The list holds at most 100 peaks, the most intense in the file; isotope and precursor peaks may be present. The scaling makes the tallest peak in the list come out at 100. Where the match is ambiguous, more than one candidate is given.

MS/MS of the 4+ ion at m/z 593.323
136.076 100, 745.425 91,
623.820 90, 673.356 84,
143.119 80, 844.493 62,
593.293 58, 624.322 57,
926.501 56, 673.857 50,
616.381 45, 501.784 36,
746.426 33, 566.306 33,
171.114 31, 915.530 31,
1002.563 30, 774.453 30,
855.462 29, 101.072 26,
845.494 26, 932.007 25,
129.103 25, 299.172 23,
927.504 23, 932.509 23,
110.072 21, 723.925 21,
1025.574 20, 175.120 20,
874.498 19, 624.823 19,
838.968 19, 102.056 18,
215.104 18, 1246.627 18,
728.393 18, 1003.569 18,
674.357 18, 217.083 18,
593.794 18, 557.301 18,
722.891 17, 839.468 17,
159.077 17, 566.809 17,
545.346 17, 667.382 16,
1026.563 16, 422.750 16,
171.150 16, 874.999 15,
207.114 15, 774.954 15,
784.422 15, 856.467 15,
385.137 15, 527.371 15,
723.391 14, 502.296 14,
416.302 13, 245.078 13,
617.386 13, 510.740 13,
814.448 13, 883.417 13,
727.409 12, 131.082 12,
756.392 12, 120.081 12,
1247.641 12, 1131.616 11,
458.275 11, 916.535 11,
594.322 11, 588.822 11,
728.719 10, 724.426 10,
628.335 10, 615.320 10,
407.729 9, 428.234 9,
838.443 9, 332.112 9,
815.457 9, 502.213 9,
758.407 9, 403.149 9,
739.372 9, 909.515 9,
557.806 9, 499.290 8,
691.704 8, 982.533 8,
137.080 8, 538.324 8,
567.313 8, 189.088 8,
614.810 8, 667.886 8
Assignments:
immonium Q: 101.072
immonium E: 102.056
internal-SA-CO: 131.082
a2: 143.119
internal-SA: 159.077
b2: 171.114
y1: 175.120
internal-ES-CO: 189.088
internal-VD: 215.104
internal-ES: 217.083
internal-DE: 245.078
b3: 299.172
internal-DES: 332.112
internal-DESA: 403.149
y3: 416.302
y7^2: 422.750
b8^2: 428.234
y9^2: 501.784
y4: 545.346
y10-H2O^2: 557.301
y10-H2O^2 M+1: 557.806
y10^2: 566.306
y10^2 M+1: 566.809
y10^2 M+2: 567.313
p-H2O^4: 588.822
y11-H2O^2: 614.810
y5: 616.381
y5 M+1: 617.386
y11^2: 623.820
y11^2 M+1: 624.322
y11^2 M+2: 624.823
y12^2: 673.356
y12^2 M+1: 673.857
y12^2 M+2: 674.357
y13^2: 722.891
y13^2 M+1: 723.391
y6-H2O: 727.409
y6-NH3: 728.393
y6: 745.425
y6 M+1: 746.426
y14^2: 758.407
b7: 784.422
b8-NH3: 838.443
y7: 844.493
y7 M+1: 845.494
b8: 855.462
b8 M+1: 856.467
y8: 915.530
y8 M+1: 916.535
b9: 926.501
b9 M+1: 927.504
y9: 1002.563
y9 M+1: 1003.569
b10: 1025.574
y10: 1131.616
y11: 1246.627
y11 M+1: 1247.641
Proposed peptide: GLQVEKEAAVVDESAVEAELKR
Reliability: high, 99%
Modifications: none | Elemental formula: C101H172N28O37 | Calculated monoisotopic mass: 2369.2438 Da | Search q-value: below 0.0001 | Protein match: Trigger factor (tig, A0A8S0Y1G2) | Position in protein: 123-144 | Measured neutral mass: 2369.263 Da | Residues the ladder does not order: G1-L2, V4-E7, L20-K21

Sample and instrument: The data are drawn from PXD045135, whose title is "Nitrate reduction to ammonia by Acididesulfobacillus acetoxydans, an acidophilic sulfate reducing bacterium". The sample material stems from Acididesulfobacillus acetoxydans. The sample: strain: DSM 29876; material: cells; medium: anoxic basal medium with glycerol and yeast extract; time: mid-exponential phase; treatment: nitrate as electron acceptor (20 mM nitrate). Protease for the digest: trypsin. Instrument used: Orbitrap Exploris 480. Fragmentation used: HCD.